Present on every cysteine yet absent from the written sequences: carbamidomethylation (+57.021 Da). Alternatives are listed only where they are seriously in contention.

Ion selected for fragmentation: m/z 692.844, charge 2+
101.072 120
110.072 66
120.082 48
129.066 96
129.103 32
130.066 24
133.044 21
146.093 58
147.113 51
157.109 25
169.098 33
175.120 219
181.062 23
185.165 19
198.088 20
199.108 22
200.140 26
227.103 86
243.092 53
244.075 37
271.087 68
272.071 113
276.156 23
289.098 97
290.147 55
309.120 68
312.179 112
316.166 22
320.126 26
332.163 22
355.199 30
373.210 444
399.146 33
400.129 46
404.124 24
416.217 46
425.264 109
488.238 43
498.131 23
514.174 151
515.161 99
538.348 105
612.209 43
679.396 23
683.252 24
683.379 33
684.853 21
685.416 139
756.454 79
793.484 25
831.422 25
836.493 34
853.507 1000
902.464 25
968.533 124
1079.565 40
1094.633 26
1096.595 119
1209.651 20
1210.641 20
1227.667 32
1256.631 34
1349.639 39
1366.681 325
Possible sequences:
* QCQDPAFLLHR, firm
Modifications: only the fixed ones | Molecular formula: C60H93N19O17S | Monoisotopic mass: 1383.6718 Da | Bond coverage: 10 of 10 | Species: Streptomyces rimosus | Precursor neutral mass: 1383.673 Da
Marked peaks: 101.072: a1, 110.072: H immonium, 120.082: F immonium, 133.044: C(cam) immonium, 157.109: y1-H2O, 169.098: int PA, 175.120: y1, 271.087: b2-H2O, 272.071: b2-NH3, 289.098: b2, 312.179: y2, 316.166: int PAF, 399.146: b3-H2O, 400.129: b3-NH3, 404.124: int CQD, 425.264: y3, 514.174: b4-H2O, 515.161: b4-NH3, 538.348: y4, 612.209: b5-NH3, 679.396: int PAFLLH, 683.252: b6-NH3, 685.416: y5, 756.454: y6, 853.507: y7, 968.533: y8, 1079.565: y9-NH3, 1096.595: y9, 1256.631: y10

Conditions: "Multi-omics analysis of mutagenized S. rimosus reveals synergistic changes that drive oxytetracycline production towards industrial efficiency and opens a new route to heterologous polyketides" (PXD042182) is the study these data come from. Sampled organism(s): Streptomyces rimosus subsp. rimosus. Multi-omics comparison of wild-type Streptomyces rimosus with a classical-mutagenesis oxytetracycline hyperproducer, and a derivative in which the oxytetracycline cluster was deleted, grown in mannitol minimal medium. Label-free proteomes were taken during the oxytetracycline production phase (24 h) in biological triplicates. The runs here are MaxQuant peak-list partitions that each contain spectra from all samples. Experimental condition: material: cells. Enzymatic digestion was performed using trypsin. Measurements were performed with Q Exactive HF as the instrument. These are deconvoluted peaks, so an ion of higher charge, the precursor included, can appear at its 1+ m/z.